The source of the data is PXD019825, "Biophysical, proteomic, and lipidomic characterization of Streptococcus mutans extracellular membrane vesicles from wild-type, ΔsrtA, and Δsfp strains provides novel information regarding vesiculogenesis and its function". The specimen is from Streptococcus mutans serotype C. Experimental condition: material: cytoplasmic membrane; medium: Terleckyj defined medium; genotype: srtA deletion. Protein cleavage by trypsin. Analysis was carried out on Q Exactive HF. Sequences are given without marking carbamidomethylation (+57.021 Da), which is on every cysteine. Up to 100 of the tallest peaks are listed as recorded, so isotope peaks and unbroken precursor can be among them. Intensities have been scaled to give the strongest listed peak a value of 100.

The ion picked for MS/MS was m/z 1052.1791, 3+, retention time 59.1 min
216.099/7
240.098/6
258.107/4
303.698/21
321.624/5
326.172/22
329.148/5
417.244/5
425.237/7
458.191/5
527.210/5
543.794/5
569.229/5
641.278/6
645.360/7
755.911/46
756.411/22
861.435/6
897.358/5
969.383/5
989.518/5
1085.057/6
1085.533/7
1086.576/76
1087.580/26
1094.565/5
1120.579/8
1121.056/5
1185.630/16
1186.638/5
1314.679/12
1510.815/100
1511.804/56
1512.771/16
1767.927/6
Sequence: EAEQSQNQAGETNGSIPVEVPKTDLDQAAK (90%)
PTMs: none
Calculated monoisotopic mass: 3153.5062 Da
From protein: Cell surface antigen I/II (spaP, P23504)
Organism: Streptococcus mutans
Precursor neutral mass: 3153.515 Da
Residues the ladder does not order: E1-Q4, S5-Q8, G10-N13, G14-I16, P17-V18, T23-D24, L25-D26, Q27-K30
What each peak is:
ion	m/z
y4	417.244
y6	645.360
y8	861.435
y9	989.518
y10	1086.576
y10++	543.794
y11	1185.630
y12	1314.679
y14	1510.815
y14++	755.911
y17	1767.927
y21++	1085.057
y22++	1120.579
b4	458.191
b5-H2O	527.210
b8-H2O	897.358
b9-NH3	969.383
QS internal	216.099
EQ-H2O internal	240.098
EQ internal	258.107
PVE internal	326.172
AEQ internal	329.148
PVEV internal	425.237
y14++ isotope	756.411
y10 isotope	1087.580
y11 isotope	1186.638